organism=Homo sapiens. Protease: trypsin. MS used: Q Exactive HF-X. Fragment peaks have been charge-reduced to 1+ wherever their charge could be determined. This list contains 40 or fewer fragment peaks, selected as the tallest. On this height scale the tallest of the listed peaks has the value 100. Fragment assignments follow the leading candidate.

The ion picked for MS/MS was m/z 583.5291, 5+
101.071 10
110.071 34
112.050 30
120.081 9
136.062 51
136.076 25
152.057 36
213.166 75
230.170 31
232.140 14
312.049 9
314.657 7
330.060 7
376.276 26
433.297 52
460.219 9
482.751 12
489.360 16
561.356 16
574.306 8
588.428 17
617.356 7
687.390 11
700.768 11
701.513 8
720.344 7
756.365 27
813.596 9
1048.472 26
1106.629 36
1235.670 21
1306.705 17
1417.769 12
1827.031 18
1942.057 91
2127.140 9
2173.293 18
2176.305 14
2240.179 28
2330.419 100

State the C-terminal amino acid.
It is lysine (K).

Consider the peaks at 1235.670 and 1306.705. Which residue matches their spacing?
A residue mass of 71.037, that of alanine (A), matches the observed gap of 71.035.

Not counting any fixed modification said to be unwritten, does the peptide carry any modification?
Yes. What should be reported: a TMT 6/10/11-plex tag on the N-terminus, a TMT 6/10/11-plex tag on K2, a TMT 6/10/11-plex tag on K10 and a TMT 6/10/11-plex tag on K18.

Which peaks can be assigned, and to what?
[(376.276, "y1 +K(tmt)"), (433.297, "y2 +G"), (561.356, "y3 +Q"), (1106.629, "b6"), (1235.670, "b7 +E"), (1306.705, "b8 +A"), (1827.031, "b10 +YK(tmt)"), (1942.057, "b11 +D"), (2240.179, "b14 +PSN"), (101.071, "Q immonium"), (136.076, "Y immonium"), (230.170, "cleaved tag")]

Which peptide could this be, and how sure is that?
(tmt)-MK(tmt)TATDEAYK(tmt)DPSNLQGK(tmt) - secure